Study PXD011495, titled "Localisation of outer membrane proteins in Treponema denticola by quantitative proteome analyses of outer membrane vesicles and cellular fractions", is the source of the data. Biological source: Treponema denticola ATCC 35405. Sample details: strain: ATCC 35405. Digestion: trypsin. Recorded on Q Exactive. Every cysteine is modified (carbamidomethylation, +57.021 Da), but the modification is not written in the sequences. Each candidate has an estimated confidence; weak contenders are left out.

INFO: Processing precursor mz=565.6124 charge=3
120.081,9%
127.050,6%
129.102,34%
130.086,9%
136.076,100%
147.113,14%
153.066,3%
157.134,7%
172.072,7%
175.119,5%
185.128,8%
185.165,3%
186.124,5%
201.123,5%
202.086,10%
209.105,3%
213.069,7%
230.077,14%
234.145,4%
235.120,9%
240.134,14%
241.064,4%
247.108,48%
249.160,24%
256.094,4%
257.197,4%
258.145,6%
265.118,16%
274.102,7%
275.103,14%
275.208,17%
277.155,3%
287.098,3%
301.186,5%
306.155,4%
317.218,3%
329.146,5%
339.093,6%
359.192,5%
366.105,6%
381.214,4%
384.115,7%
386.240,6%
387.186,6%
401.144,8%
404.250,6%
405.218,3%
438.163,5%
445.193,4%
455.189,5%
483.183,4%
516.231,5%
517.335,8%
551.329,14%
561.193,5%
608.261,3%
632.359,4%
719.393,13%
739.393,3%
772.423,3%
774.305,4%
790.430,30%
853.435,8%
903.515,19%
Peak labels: 147.113 is y_1, 275.208 is y_2, 404.250 is y_3, 517.335 is y_4, 632.359 is y_5, 719.393 is y_6, 790.430 is y_7, 903.515 is y_8, 129.102 is y_1-H2O, 130.086 is y_1-NH3, 257.197 is y_2-H2O, 386.240 is y_3-H2O, 772.423 is y_7-H2O, 275.103 is b_2-H2O, 561.193 is b_5-H2O, 774.305 is b_7-H2O, 265.118 is a_2, 157.134 is int(IA-CO), 172.072 is int(GN), 185.128 is int(IA), 230.077 is int(ND), 240.134 is int(EK-H2O), 256.094 is int(ASD-H2O), 258.145 is int(EK), 274.102 is int(ASD), 287.098 is int(GND), 329.146 is int(DNV), 387.186 is int(IASD), 401.144 is int(GNDN), 445.193 is int(SDIE), 136.076 is Y immonium
Candidate: EYGNDNVIASDIEKK - firm
Calculated mass: 1693.8159 Da
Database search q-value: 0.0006
Taxon: Treponema denticola
Stretches of unproven order: E1-V7